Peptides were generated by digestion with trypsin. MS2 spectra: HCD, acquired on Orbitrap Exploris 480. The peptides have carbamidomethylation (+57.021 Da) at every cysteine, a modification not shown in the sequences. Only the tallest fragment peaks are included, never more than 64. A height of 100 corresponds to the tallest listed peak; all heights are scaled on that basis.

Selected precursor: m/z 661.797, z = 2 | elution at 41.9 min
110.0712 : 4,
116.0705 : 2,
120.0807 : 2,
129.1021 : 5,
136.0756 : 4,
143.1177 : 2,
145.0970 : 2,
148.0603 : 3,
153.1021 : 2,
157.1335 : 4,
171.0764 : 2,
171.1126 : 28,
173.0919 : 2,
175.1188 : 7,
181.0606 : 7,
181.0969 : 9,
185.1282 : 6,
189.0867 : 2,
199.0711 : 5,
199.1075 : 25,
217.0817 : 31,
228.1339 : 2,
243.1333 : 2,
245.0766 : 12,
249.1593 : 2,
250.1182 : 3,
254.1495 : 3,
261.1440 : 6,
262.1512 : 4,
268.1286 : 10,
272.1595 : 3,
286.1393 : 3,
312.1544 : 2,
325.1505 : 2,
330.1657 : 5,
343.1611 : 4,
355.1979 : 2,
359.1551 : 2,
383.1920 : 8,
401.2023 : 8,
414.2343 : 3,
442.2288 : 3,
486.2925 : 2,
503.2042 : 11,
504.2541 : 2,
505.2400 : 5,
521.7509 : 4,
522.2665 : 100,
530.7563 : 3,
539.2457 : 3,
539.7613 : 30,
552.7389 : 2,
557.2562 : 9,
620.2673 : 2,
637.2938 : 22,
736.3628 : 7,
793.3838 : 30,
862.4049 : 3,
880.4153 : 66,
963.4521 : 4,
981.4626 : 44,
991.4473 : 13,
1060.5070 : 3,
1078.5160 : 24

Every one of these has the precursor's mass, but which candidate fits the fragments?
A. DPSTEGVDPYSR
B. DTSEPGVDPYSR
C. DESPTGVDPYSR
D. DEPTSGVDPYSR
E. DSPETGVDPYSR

D fits best. Matching b and y ions: 6 for A, 7 for B, 9 for C, 11 for D and 6 for E.

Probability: 0.99
Fragment assignments: 136.08 (Y immonium) | 171.08 (TS-H2O internal) | 171.11 (PT-CO internal) | 175.12 (y1) | 181.10 (PT-H2O internal) | 189.09 (TS internal) | 199.11 (PT internal) | 217.08 (a2) | 245.08 (b2) | 262.15 (y2) | 268.13 (PTS-H2O internal) | 286.14 (PTS internal) | 312.15 (VDP internal) | 343.16 (PTSG internal) | 359.16 (SGVD internal) | 442.23 (PTSGV internal) | 504.25 (y4-H2O) | 505.24 (y4-NH3) | 522.27 (y4) | 530.76 (y10-H2O²⁺) | 539.76 (y10²⁺) | 557.26 (PTSGVD internal) | 620.27 (y5-NH3) | 637.29 (y5) | 736.36 (y6) | 793.38 (y7) | 862.40 (y8-H2O) | 880.42 (y8) | 963.45 (y9-H2O) | 981.46 (y9) | 1060.51 (y10-H2O) | 1078.52 (y10)